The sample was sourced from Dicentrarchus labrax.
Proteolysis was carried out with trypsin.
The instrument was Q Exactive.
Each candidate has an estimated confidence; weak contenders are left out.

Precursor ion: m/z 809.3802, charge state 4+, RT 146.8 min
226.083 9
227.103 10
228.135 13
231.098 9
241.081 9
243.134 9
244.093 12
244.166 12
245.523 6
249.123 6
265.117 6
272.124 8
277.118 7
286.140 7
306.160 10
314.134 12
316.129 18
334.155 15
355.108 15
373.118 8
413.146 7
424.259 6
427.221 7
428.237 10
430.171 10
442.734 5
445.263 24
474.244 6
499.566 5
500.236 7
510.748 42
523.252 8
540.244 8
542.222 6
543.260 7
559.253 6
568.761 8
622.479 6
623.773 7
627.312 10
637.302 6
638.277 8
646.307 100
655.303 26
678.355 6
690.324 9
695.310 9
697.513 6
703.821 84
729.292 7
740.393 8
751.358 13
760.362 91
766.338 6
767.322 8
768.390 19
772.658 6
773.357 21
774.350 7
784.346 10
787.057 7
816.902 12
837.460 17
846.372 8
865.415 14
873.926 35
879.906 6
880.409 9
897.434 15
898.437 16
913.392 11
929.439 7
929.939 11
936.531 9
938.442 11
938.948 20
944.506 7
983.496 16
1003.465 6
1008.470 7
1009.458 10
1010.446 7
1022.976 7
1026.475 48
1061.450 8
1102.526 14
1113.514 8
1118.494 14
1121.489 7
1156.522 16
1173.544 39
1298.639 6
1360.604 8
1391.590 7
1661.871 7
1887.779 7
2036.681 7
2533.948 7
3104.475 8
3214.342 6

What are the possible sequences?
LPESNNLEEFWENLLN(deam)GVDMVTEDNRR
Match confidence: good

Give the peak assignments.
226.08 (EN-H2O internal), 227.10 (PE internal), 228.14 (NL internal), 231.10 (TE internal), 243.13 (LE internal), 244.09 (EN internal), 249.12 (EF-CO internal), 272.12 (N(deam)GV internal), 277.12 (EF internal), 286.14 (LN(deam)G internal), 306.16 (FW-CO internal), 314.13 (PES internal), 316.13 (WE internal), 334.16 (FW internal), 427.22 (b4), 428.24 (y3-NH3), 430.17 (WEN internal), 445.26 (y3), 510.75 (y8^2+), 523.25 (b5-H2O), 542.22 (PESNN internal), 543.26 (y4-NH3), 559.25 (y9-H2O^2+), 627.31 (a6), 638.28 (b6-NH3), 646.31 (y11^2+), 655.30 (b6), 695.31 (y12-NH3^2+), 703.82 (y12^2+), 740.39 (a7), 751.36 (b7-NH3), 760.36 (y13^2+), 768.39 (b7), 773.36 (y6-NH3), 816.90 (y14^2+), 865.42 (y15-NH3^2+), 873.93 (y15^2+), 880.41 (b8-NH3), 897.43 (b8), 898.44 (b8 M+1), 929.44 (y16-H2O^2+), 929.94 (y16-NH3^2+), 938.44 (y16^2+), 938.95 (y16^2+ M+1), 1003.47 (y8-NH3), 1008.47 (b9-H2O), 1022.98 (y17-NH3^2+), 1026.48 (b9), 1118.49 (y9-NH3), 1156.52 (b10-NH3), 1173.54 (b10)